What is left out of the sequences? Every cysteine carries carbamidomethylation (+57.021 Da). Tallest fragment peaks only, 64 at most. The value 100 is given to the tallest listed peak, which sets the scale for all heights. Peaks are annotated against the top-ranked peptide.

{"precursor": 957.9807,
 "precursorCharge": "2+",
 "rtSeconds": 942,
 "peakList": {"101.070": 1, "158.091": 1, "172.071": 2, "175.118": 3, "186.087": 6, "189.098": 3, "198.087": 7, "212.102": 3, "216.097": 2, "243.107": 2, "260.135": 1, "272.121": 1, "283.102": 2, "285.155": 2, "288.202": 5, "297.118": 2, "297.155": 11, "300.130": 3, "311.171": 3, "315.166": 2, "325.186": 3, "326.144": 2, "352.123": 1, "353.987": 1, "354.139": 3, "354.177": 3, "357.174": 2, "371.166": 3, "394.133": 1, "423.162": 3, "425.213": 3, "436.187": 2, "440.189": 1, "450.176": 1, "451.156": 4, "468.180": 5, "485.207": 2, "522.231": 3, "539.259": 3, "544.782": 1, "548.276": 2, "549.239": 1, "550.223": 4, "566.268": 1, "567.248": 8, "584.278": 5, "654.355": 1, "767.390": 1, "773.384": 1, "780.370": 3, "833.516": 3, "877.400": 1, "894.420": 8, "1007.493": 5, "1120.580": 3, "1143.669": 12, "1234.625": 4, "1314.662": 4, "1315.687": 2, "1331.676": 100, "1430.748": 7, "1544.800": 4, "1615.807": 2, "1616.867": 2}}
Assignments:
- 175.118: y1
- 288.202: y2
- 548.276: y4
- 780.370: y6
- 894.420: y7
- 1007.493: y8
- 1120.580: y9
- 1234.625: y10
- 1331.676: y11
- 1430.748: y12
- 1544.800: y13
- 1615.807: y14
- 172.071: b3
- 300.130: b4
- 371.166: b5
- 485.207: b6
- 584.278: b7
- 158.091: y1-NH3
- 877.400: y7-NH3
- 1314.662: y11-NH3
- 283.102: b4-NH3
- 354.139: b5-NH3
- 468.180: b6-NH3
- 566.268: b7-H2O
- 567.248: b7-NH3
- 186.087: int(GQ)
- 198.087: int(NT-H2O)
- 212.102: int(PN)
- 216.097: int(NT)
- 243.107: int(GGQ)
- 285.155: int(ANV)
- 311.171: int(NVP)
- 325.186: int(PNL)
- 425.213: int(NVPN)
- 101.070: immonium Q
Likeliest peptide: GGGQANVPNLLNTMMELR
Confidence in the match: secure
Chemical formula: C79H135N25O26S2 | Calculated monoisotopic mass: 1913.9452 Da | Bonds covered: 13 of 17 | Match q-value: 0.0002 | Observed mass: 1913.947 Da | Order not shown by the fragments: T13-M14, M15-E16

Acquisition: The digestion used trypsin. Instrument for these spectra: Orbitrap Fusion Lumos.